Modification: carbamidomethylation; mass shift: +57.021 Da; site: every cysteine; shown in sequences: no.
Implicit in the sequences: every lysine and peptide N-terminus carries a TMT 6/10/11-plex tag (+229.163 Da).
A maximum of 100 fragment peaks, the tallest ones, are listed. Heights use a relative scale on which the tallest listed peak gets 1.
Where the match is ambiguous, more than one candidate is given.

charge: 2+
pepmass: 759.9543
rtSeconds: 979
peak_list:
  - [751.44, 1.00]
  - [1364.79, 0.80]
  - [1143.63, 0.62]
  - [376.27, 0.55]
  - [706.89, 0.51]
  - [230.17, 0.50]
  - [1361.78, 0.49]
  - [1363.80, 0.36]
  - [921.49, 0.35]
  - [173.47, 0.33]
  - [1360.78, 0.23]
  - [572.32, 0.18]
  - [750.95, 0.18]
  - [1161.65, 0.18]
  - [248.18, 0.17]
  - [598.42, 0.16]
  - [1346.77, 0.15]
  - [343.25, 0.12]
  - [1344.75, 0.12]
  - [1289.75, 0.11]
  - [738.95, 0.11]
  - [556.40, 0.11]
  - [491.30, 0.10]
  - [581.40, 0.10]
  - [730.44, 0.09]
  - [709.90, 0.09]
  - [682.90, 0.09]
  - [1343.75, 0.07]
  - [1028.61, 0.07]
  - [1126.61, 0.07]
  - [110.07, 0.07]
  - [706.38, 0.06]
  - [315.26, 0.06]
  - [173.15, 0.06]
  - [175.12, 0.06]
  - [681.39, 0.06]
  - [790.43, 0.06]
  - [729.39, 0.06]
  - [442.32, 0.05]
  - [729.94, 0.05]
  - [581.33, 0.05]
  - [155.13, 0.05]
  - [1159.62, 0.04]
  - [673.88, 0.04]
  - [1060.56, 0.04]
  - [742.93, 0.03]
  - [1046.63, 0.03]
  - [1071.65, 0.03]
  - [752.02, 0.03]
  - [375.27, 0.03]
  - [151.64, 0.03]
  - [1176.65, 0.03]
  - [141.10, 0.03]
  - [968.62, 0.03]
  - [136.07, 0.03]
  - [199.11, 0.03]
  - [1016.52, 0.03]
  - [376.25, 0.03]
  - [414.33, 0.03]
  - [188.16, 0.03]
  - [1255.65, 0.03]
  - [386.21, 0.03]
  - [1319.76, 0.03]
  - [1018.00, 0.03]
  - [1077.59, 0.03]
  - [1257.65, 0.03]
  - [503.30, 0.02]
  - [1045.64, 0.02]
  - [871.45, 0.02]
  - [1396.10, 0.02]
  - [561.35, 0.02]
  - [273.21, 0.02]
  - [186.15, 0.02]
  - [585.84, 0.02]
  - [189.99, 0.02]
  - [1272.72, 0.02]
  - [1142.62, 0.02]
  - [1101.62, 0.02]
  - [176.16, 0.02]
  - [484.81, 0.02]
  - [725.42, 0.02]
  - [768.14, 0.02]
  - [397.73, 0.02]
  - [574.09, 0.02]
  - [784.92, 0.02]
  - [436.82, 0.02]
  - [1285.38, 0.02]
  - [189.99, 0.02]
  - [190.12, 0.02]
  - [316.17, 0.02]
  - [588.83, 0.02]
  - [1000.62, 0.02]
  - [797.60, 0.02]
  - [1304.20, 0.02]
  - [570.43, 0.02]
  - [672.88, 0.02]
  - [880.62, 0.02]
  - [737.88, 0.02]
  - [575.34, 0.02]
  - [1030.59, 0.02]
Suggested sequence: IVRPGFEDK - highly likely
Modifications: only the fixed ones; Formula: C64[13C]8H117N15[15N]2O18; Calculated mass: 1517.8972 Da; Matched intensity: 42%; Protein match: Putative ATP-binding cassette (ABC) transporter protein (CTHT_0046530, G0S9N5); Location: 468-476; Species: Chaetomium thermophilum
Assignments: 230.17 -> intact tag | 315.26 -> a1 | 343.25 -> b1 | 376.27 -> y1 | 414.33 -> a2 | 442.32 -> b2 | 491.30 -> y2 | 570.43 -> a3 | 572.32 -> b8++ | 581.40 -> b3-NH3 | 588.83 -> y8++ | 598.42 -> b3 | 750.95 -> precursor-H2O++ | 751.44 -> precursor-NH3++ | 921.49 -> y6 | 1000.62 -> a7 | 1028.61 -> b7 | 1060.56 -> y7-NH3 | 1077.59 -> y7 | 1126.61 -> b8-NH3 | 1143.63 -> b8 | 1176.65 -> y8

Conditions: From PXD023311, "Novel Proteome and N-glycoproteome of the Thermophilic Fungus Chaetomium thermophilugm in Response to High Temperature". The sample was taken from Thermochaetoides thermophila. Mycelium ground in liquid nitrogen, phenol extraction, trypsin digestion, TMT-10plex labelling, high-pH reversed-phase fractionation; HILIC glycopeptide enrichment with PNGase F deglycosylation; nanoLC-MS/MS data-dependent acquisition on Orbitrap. Recorded for this sample: strain: CGMCC 3.17990; material: mycelium; medium: CCM medium; time: 3 days growth; temperature: 30, 50 and 55 °C mixed in one TMT set; fraction: 9. Digestion protease: trypsin. Spectra from Q Exactive Plus, fragmentation method HCD.